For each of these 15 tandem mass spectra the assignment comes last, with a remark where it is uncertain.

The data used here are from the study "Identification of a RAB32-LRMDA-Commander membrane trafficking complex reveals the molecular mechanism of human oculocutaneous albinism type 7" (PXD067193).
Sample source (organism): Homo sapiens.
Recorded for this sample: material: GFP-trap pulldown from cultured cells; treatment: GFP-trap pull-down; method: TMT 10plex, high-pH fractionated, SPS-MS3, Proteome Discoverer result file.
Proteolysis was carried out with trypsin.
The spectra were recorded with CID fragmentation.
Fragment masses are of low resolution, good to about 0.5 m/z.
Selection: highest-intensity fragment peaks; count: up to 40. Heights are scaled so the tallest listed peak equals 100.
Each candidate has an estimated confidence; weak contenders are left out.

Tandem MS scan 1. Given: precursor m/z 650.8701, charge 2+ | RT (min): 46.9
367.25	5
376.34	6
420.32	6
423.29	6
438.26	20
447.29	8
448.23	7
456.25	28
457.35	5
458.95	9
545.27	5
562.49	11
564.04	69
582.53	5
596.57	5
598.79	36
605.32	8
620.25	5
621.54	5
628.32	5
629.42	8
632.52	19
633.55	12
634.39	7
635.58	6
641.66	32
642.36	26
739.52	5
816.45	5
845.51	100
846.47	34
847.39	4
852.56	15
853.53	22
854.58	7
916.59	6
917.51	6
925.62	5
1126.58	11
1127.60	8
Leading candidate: SSPLAPVSGEK(tmt) (98%)
Protein match: Lipase maturation factor 2 (LMF2, Q9BU23); Species: Homo sapiens; Residues the ladder does not order: P3-L4, P6-S8, G9-E10
Assigned peaks: 845.51 y6, 564.04 y9^2+, 846.47 y6 isotope, 641.66 precursor-H2O^2+, 456.25 b5, 438.26 b5-H2O, 562.49 y3, 1126.58 y9, 458.95 y7^2+, 1127.60 y9 isotope, 376.34 y1, 916.59 y7, 423.29 y6^2+, 367.25 b4-H2O, 457.35 b5 isotope, 545.27 y3-NH3, 925.62 b10, 739.52 b8

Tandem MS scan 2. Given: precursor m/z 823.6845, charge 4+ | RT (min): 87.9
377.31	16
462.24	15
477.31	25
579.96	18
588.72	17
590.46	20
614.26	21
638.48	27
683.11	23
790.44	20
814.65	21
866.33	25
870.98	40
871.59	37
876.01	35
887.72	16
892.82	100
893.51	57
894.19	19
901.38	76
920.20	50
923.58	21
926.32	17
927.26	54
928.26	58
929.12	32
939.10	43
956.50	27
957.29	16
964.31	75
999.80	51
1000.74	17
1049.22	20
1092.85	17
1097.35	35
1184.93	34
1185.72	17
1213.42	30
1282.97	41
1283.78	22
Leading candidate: (tmt)-GGHSGQLGPSSVAPSFRPEDELEHLTK(tmt) as its M+1 isotope (99%)
Protein match: Lipoma-preferred partner (LPP, Q93052); Species: Homo sapiens; Residues the ladder does not order: G1-Q6, P9-S10, P14-R17, P18-D20, E21-E23, T26-K27
Assigned peaks: 901.38 b24^3+, 964.31 y14^2+, 999.80 y15^2+, 939.10 b25^3+, 1282.97 b23^2+, 1097.35 b20^2+, 1184.93 y19^2+, 1213.42 y20^2+ or y8, 477.31 y2, 866.33 b7, 683.11 b13^2+, 923.58 b8, 1049.22 y16^2+, 590.46 y3, 926.32 b17^2+, 1092.85 y17^2+, 377.31 b6^2+, 462.24 b8^2+

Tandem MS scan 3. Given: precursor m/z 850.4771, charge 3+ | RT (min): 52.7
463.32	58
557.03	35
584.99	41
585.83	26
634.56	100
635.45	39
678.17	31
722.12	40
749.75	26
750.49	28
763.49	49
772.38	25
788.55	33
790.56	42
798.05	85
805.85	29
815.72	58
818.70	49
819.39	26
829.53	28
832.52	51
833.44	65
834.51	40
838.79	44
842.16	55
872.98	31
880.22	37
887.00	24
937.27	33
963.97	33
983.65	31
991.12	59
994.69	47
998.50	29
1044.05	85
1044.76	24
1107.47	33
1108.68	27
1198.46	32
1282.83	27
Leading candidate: (tmt)-AK(tmt)EPVGAGVSSTSENNVSK(tmt) as its M+1 isotope (90%); else (tmt)-AK(tmt)EPVGAGVSSTSENN(deam)VSK(tmt) (5%)
The 1 Da shift has two readings: isotope or deamidation.
Protein match: Isoform 3 of Kinesin-like protein KIF1B (KIF1B, O60333-3); Species: Homo sapiens; Residues the ladder does not order: K2-V5, G6-G8, T12-S13, N16-V17, S18-K19
Assigned peaks, taking the likeliest candidate: 634.56 b9^2+, 1044.05 b17^2+, 815.72 b13^2+, 463.32 y2, 790.56 y5, 584.99 b8^2+, 880.22 b14^2+, 937.27 b15^2+, 1107.47 y8, 678.17 b10^2+, 983.65 b5, 750.49 y18^3+, 772.38 y5-H2O or b12^2+

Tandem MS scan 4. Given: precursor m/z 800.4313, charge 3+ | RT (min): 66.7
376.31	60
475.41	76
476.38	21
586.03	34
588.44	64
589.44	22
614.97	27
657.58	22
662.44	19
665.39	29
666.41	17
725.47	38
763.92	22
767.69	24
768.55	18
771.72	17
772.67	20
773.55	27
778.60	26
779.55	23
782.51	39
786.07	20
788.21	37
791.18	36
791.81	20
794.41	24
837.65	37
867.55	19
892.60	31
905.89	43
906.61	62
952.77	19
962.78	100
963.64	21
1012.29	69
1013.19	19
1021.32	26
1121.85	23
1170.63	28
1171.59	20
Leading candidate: (tmt)-QHAVINYDASTDEHLVK(tmt) as its M+1 isotope (99%)
Protein match: Centrosomal protein of 170 kDa (CEP170, Q5SW79); Species: Homo sapiens; Residues the ladder does not order: A3-V4, Y7-D8, A9-E13
Assigned peaks: 962.78 b15^2+, 475.41 y2, 1012.29 b16^2+, 588.44 y3, 376.31 y1, 905.89 b14^2+, 725.47 y4, 837.65 b13^2+, 586.03 b8^2+, 892.60 b6, 665.39 b4, 1170.63 b8, 614.97 y9^2+, 1021.32 y16^2+, 778.60 b5, 794.41 precursor-H2O^3+, 589.44 y3 isotope, 763.92 b12-H2O^2+, 476.38 y2 isotope, 1171.59 b8 isotope, 867.55 y13^2+, 952.77 y15^2+

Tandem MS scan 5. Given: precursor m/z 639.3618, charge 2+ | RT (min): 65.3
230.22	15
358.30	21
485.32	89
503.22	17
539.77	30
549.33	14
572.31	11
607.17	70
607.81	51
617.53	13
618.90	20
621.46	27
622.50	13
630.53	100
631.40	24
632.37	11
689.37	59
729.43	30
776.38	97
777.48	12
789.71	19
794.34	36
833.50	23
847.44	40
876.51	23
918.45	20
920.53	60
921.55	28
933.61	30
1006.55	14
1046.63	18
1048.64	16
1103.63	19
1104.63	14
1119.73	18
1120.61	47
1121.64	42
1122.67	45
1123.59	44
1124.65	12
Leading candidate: (tmt)-QSGQVFGLGR (99%)
Protein match: Calponin-2 (CNN2, Q99439); Species: Homo sapiens; Residues the ladder does not order: Q4-V5
Assigned peaks: 630.53 precursor-H2O^2+, 776.38 y7, 485.32 b3-NH3, 920.53 y9, 933.61 b7, 729.43 b5, 921.55 y9 isotope, 876.51 b6, 833.50 y8, 358.30 b1, 1103.63 b9, 1046.63 b8, 1104.63 b9 isotope, 549.33 y5, 777.48 y7 isotope

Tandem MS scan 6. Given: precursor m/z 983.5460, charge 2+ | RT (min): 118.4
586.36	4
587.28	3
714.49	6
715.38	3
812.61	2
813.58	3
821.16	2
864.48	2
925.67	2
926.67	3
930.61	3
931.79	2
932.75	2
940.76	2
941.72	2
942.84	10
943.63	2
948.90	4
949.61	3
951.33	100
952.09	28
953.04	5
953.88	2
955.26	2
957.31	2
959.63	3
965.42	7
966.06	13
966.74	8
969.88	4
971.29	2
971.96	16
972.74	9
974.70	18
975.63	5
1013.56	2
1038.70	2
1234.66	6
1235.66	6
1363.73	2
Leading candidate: (tmt)-LGNNALLLNSVM(ox)SAFR as its M+1 isotope (55%); else anything else (45%)
Assigned peaks: 813.58 y7, 812.61 b6, 1038.70 b8

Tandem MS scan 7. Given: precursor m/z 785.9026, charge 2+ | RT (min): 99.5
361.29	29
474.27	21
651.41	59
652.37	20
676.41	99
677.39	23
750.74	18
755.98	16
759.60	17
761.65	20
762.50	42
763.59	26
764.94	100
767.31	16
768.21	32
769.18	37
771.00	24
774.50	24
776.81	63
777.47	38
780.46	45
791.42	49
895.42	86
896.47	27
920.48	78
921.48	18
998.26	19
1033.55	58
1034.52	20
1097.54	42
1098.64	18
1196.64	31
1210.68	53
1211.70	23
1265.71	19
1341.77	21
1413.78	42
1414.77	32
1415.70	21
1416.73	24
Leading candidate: (tmt)-MLSDDEIYSLR (99%)
Protein match: Kinetochore-associated protein 1 (KNTC1, P50748); Species: Homo sapiens; Residues the ladder does not order: S3-D4, S9-R11
Assigned peaks: 676.41 b4, 895.42 y7, 920.48 b6, 776.81 precursor-H2O^2+, 651.41 y5, 1033.55 b7, 1210.68 y10, 791.42 b5, 780.46 y6, 1097.54 y9, 1196.64 b8, 361.29 b1, 896.47 y7 isotope, 677.39 b4 isotope, 1211.70 y10 isotope, 474.27 b2, 652.37 y5 isotope, 1034.52 b7 isotope, 1265.71 b9-H2O, 921.48 b6 isotope, 1098.64 y9 isotope

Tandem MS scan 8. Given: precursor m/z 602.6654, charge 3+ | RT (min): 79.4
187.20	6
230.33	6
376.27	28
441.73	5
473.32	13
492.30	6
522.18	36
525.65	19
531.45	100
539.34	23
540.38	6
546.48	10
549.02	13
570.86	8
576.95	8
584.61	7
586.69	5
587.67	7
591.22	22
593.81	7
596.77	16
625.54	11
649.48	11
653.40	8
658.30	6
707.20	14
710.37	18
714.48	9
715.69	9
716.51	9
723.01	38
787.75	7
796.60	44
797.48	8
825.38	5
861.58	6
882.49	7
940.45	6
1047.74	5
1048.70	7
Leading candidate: TIFFK(tmt)DDGNYK(tmt) (99%)
Protein match: Green fluorescent protein (GFP, P42212); Species: Aequorea victoria; Residues the ladder does not order: T1-I2
Assigned peaks: 531.45 y9^3+, 796.60 y9^2+, 723.01 y8^2+, 376.27 y1, 539.34 y2, 710.37 y4, 596.77 precursor-H2O^3+, 707.20 b10-H2O^2+ or b10-NH3^2+, 549.02 b7^2+, 625.54 b9-H2O^2+, 649.48 y7^2+, 653.40 y3, 540.38 y2 isotope, 940.45 y6, 187.20 a2, 825.38 y5

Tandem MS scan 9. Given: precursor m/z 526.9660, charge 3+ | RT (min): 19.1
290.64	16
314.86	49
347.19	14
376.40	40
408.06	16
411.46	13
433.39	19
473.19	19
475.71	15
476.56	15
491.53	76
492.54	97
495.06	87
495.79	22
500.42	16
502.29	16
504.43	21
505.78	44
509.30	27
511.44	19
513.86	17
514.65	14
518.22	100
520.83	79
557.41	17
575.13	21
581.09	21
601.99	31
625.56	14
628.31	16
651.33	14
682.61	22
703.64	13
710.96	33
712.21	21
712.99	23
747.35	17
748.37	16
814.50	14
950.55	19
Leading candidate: (tmt)-VHGGALGEHDK(tmt) as its M+1 isotope (99%)
Protein match: SH3KBP1-binding protein 1 (SHKBP1, Q8TBC3); Species: Homo sapiens; Residues the ladder does not order: H2-A5
Assigned peaks: 520.83 precursor-H2O^3+, 491.53 y2, 314.86 y3^2+, 376.40 y1, 601.99 b10^2+, 950.55 b8, 408.06 y5^2+, 628.31 y3, 814.50 y5, 625.56 y10^2+, 651.33 b5, 411.46 b7^2+

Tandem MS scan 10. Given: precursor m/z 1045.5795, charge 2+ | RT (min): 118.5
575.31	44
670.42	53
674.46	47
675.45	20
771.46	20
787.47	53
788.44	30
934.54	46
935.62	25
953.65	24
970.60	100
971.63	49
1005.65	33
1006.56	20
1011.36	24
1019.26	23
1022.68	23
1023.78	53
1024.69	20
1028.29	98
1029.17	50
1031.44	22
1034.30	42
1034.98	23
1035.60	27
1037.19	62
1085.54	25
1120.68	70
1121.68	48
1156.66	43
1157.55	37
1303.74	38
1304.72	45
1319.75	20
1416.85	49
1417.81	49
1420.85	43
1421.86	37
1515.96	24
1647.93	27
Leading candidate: (tmt)-TIMVLFADQATPTSPIR (99%)
Protein match: Filamin-A (FLNA, P21333); Species: Homo sapiens; Residues the ladder does not order: T1-M3, Q9-A10, P12-R17
Assigned peaks: 970.60 y9, 1120.68 b8, 670.42 y6, 787.47 b5, 1416.85 y13, 1417.81 y13 isotope, 971.63 y9 isotope, 1121.68 b8 isotope, 674.46 b4, 934.54 b6, 575.31 b3, 1156.66 y11, 1420.85 b11, 1303.74 y12, 1157.55 y11 isotope, 1421.86 b11 isotope, 1005.65 b7, 788.44 b5 isotope, 1085.54 y10, 935.62 b6 isotope, 953.65 y9-NH3, 1515.96 y14, 1006.56 b7 isotope, 675.45 b4 isotope, 1319.75 b10, 771.46 y7

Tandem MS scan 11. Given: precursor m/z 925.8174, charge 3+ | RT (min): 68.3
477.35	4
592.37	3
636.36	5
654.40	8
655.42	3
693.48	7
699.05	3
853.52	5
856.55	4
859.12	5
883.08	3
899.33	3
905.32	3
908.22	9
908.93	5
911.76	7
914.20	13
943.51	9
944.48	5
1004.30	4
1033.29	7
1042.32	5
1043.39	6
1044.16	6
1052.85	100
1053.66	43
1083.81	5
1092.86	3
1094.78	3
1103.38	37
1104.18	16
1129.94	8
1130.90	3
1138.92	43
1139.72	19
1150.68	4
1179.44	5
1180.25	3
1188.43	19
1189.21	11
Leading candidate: VTTVVATPGQGPDRPQEVSYTDTK(tmt) (99%)
Protein match: Glycogen synthase kinase-3 beta (GSK3B, P49841); Species: Homo sapiens; Residues the ladder does not order: V1-V4, G9-Q10, P12-R14, P15-V18, T23-K24
Assigned peaks: 1052.85 y17^2+, 1138.92 y19^2+, 1103.38 y18^2+, 1188.43 y20^2+, 943.51 y6, 908.22 b18-H2O^2+, 654.40 b7-H2O, 1129.94 y19-H2O^2+ or y19-NH3^2+, 911.76 y14^2+, 693.48 y4, 944.48 y6 isotope, 477.35 y2, 1004.30 y16^2+, 856.55 y5, 699.05 y10^2+, 655.42 b7-H2O isotope, 883.08 y13^2+, 592.37 y3

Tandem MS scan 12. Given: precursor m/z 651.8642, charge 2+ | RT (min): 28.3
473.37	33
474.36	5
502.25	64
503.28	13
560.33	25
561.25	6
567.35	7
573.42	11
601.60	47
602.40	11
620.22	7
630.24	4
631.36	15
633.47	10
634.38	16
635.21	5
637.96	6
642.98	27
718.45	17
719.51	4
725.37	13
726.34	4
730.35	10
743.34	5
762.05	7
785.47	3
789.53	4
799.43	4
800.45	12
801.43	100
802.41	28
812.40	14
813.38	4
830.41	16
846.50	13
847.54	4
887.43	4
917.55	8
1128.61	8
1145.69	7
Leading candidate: GAGSIAGASASPK(tmt) (99%)
Protein match: Desmoplakin (DSP, P15924); Species: Homo sapiens; Residues the ladder does not order: G1-I5, P12-K13
Assigned peaks: 473.37 y2, 642.98 precursor-H2O^2+, 560.33 y3, 718.45 y5, 830.41 b11, 631.36 y4, 812.40 b11-H2O, 846.50 y7, 725.37 b10-H2O, 917.55 y8, 567.35 b8-H2O, 561.25 y3 isotope, 743.34 b10, 474.36 y2 isotope, 847.54 y7 isotope, 789.53 y6, 726.34 b10-H2O isotope, 719.51 y5 isotope, 813.38 b11-H2O isotope

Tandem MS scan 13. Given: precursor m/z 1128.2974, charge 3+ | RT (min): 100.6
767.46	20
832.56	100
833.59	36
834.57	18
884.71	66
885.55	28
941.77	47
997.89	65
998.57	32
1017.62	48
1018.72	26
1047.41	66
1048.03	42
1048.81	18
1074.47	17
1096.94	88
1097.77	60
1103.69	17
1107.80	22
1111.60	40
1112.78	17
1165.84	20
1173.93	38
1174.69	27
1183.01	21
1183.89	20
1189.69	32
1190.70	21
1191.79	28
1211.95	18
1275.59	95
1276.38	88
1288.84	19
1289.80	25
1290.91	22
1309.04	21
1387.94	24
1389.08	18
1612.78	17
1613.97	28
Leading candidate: (tmt)-TAHLDEEVNK(tmt)GDILVVATGQPEMVK(tmt) as its M+2 isotope (60%); else (tmt)-TAHLDEEVN(deam)K(tmt)GDILVVATGQPEMVK(tmt) as its M+1 isotope (25%)
The 1 Da shift has two readings: isotope or deamidation.
Protein match: C-1-tetrahydrofolate synthase, cytoplasmic (MTHFD1, P11586); Species: Homo sapiens
Assigned peaks, taking the likeliest candidate: 832.56 y5, 1275.59 b20^2+, 1096.94 b16^2+, 884.71 b12^2+, 1047.41 b15^2+, 997.89 b14^2+, 1017.62 y7, 1173.93 b18-H2O^2+, 833.59 y5 isotope, 1189.69 y9, 1613.97 y13, 1018.72 y7 isotope, 1387.94 y11, 1183.01 b18^2+, 1190.70 y9 isotope, 767.46 b5, 1288.84 y10, 1389.08 y11 isotope

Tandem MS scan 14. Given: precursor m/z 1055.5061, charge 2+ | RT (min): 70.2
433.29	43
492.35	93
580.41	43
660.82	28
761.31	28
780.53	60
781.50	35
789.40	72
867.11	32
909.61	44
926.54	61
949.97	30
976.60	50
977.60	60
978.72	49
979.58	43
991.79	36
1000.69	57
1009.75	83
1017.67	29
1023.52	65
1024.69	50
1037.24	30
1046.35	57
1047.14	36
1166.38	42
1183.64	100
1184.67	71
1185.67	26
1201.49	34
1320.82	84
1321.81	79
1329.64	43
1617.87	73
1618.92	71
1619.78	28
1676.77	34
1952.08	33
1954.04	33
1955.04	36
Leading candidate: (tmt)-FDC(cam)HHC(cam)NESLFGK(tmt) as its M+1 isotope (99%)
Protein match: Four and a half LIM domains protein 2 (FHL2, Q14192); Species: Homo sapiens; Residues the ladder does not order: C3-H4, S9-L10, G12-K13
Assigned peaks: 1183.64 y8, 492.35 b2, 1320.82 y9, 1321.81 y9 isotope, 1617.87 y11, 789.40 b4, 1184.67 y8 isotope, 1618.92 y11 isotope, 1023.52 y7, 926.54 b5, 780.53 y5, 1046.35 precursor-H2O^2+, 1024.69 y7 isotope, 909.61 y6, 433.29 y2, 1329.64 b8, 580.41 y3, 781.50 y5 isotope, 1676.77 b11, 867.11 y12^2+, 761.31 a4, 660.82 y9^2+

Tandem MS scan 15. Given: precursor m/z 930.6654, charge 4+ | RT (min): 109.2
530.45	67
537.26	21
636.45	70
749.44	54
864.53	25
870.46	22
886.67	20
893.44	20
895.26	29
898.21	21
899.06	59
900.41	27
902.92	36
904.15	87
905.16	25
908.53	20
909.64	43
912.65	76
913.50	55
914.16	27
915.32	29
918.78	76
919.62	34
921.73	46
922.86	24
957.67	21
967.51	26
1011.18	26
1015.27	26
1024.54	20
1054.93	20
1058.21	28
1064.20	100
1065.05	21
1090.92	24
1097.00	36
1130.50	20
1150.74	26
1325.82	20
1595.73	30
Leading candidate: (tmt)-MAGFDGSAWDEEEEEPPDHQYYNDFPGK(tmt) as its M+1 isotope (75%); else anything else (25%)
Assigned peaks: 904.15 y13^2+, 918.78 y20^3+, 636.45 b4, 530.45 y3, 749.44 y10^2+, 895.26 b7 or y13-H2O^2+, 1325.82 b21^2+